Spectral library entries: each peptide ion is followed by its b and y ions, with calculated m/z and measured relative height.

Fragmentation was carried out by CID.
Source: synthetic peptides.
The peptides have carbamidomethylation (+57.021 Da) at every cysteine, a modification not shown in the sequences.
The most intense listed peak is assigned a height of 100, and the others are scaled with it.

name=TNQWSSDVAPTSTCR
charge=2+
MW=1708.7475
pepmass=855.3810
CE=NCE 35
m/e        height     annotation
335.150    2          y2
344.156    2          b3
436.197    3          y3
523.229    5          y4
530.236    6          b4
617.268    3          b5
624.277    2          y5
704.300    2          b6
721.330    100        y6
747.836    9          y13++
792.367    63         y7
819.327    7          b7
891.435    11         y8
918.395    18         b8
989.432    33         b9
1006.462   8          y9
1093.494   13         y10
1180.526   19         y11
1187.533   3          b11
1274.565   2          b12
1366.606   9          y12
1375.612   1          b13
1535.643   1          b14

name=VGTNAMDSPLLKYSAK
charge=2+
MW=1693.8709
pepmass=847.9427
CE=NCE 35
m/e        height     annotation
305.182    7          y3
372.188    2          b4
443.225    6          b5
468.245    26         y4
574.265    6          b6
596.340    23         y5
626.834    6          y11++
662.352    6          y12++
689.292    26         b7
695.855    1          b13++
709.424    15         y6
719.374    21         y13++
739.371    1          b14++
769.898    25         y14++
774.890    4          b15++
776.324    5          b8
798.409    27         y15++
822.508    4          y7
919.561    44         y8
986.461    4          b10
1006.593   100        y9
1099.545   12         b11
1121.620   68         y10
1227.640   7          b12
1252.661   60         y11
1323.698   15         y12
1390.703   11         b13
1437.741   3          y13
1477.736   6          b14
1548.773   7          b15

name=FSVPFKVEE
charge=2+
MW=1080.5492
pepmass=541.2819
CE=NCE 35
m/e        height     annotation
235.108    6          b2
277.103    1          y2
334.176    6          b3
374.697    5          y6++
376.171    1          y3
424.232    16         y7++
467.755    5          b8++
651.335    2          y5
748.388    100        y6
805.461    5          b7
847.456    9          y7
934.503    11         b8

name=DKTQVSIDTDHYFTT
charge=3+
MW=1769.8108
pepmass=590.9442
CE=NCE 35
m/e        height     annotation
221.113    5          y2
444.227    1          b8++
531.245    4          y4
572.304    4          b5
620.794    3          b11++
659.336    2          b6
702.326    4          b12++
772.420    1          b7
775.860    77         b13++
783.331    5          y6
826.384    100        b14++
828.399    2          y14++
887.447    1          b8

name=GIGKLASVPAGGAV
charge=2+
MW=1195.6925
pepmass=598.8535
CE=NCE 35
m/e        height     annotation
189.123    2          y2
469.313    6          b5
471.256    100        y6
504.795    13         b12++
513.801    4          y12++
540.350    34         b6
570.325    6          y7
627.382    7          b7
657.357    9          y8
726.451    100        b8
728.394    4          y9
823.504    1          b9
841.478    2          y10
1008.584   15         b12
1026.594   2          y12

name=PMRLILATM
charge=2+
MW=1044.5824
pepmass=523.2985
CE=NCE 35
m/e        height     annotation
150.058    4          y1
229.101    2          b2
251.106    37         y2
306.189    1          b5++
322.143    8          y3
362.731    8          b6++
385.202    5          b3
398.249    12         b7++
409.252    2          y7++
435.227    43         y4
448.773    66         b8++
474.772    3          y8++
498.286    12         b4
548.311    2          y5
611.370    42         b5
661.395    3          y6
724.454    55         b6
795.491    100        b7
817.496    6          y7
896.539    42         b8
948.537    2          y8

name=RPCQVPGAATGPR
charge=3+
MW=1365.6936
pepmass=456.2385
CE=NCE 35
m/e        height     annotation
215.624    2          y4++
251.143    2          y5++
254.161    7          b2
272.172    11         y2
286.661    1          y6++
321.163    59         b5++
329.193    19         y3
363.698    100        y8++
369.689    11         b6++
398.200    5          b7++
413.233    3          y9++
414.192    2          b3
430.241    18         y4
433.719    29         b8++
469.237    33         b9++
501.278    10         y5
519.761    36         b10++
542.250    22         b4
548.272    4          b11++
557.277    4          y11++
572.315    1          y6
629.337    6          y7
641.319    55         b5
726.389    48         y8
866.430    2          b8

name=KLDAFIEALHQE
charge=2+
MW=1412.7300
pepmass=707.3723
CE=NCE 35
m/e        height     annotation
242.186    4          b2
276.119    10         y2
357.213    11         b3
413.178    34         y3
428.250    6          b4
526.262    10         y4
569.816    17         b10++
575.319    16         b5
597.299    28         y5
633.846    100        b11++
643.325    5          y11++
688.403    24         b6
726.342    31         y6
817.445    21         b7
839.426    40         y7
888.483    14         b8
986.494    28         y8
1001.567   53         b9
1057.531   24         y9
1138.625   60         b10
1172.558   32         y10
1285.642   21         y11